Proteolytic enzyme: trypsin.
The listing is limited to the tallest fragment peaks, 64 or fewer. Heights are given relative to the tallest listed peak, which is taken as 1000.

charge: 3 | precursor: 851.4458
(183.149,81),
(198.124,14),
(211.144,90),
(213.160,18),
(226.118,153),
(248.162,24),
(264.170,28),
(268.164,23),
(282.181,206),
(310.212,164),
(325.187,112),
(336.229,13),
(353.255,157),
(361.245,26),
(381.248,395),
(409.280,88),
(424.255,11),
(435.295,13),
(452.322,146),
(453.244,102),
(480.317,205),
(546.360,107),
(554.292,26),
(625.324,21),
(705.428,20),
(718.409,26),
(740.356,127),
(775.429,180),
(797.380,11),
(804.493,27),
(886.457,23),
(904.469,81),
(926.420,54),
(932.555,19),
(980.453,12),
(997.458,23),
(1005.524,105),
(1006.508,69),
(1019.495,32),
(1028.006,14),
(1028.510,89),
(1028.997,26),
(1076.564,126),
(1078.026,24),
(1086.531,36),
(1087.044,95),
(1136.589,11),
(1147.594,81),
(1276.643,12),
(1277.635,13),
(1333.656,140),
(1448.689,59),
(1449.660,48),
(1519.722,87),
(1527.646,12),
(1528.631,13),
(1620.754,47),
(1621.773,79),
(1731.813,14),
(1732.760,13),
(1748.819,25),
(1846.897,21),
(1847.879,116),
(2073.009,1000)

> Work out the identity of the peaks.
mz,ion
2073.009,y21
381.248,b4
282.181,b3
480.317,b5
775.429,y8
310.212,int PIV
353.255,a4
226.118,int PQ
452.322,a5
1333.656,y14
1076.564,y11
1847.879,y19
325.187,int VPQ
546.360,y5
1005.524,y10
453.244,int PQVQ
211.144,int PI
1028.510,y21-17(2+)
409.280,int PIVV
1519.722,y16
183.149,int PI-28
904.469,y9
1147.594,y12
1448.689,y15
1620.754,y17
1086.531,y22(2+)
264.170,b3-18
804.493,b8
554.292,int PQVQT
361.245,y3
718.409,y7
1748.819,y18
1078.026,y22-17(2+)
248.162,y2
886.457,y9-18
705.428,b7
932.555,b9
213.160,int IV
1731.813,y18-17
1028.006,y21-18(2+)
198.124,int PQ-28
1276.643,y13
424.255,int VVPQ

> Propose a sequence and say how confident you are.
* APIVVPQVQTADGEAATEGGDGKLTK, probability 99%

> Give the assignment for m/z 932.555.
m/z 932.555 is b9: the first 9 residues (APIVVPQVQ), charge 1+.

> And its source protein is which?
Tryptophan--tRNA ligase, cytoplasmic (SMACR_06611, A0A8S8ZID7), residues 433 to 458.

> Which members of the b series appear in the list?
b3, b4, b5, b7, b8 and b9.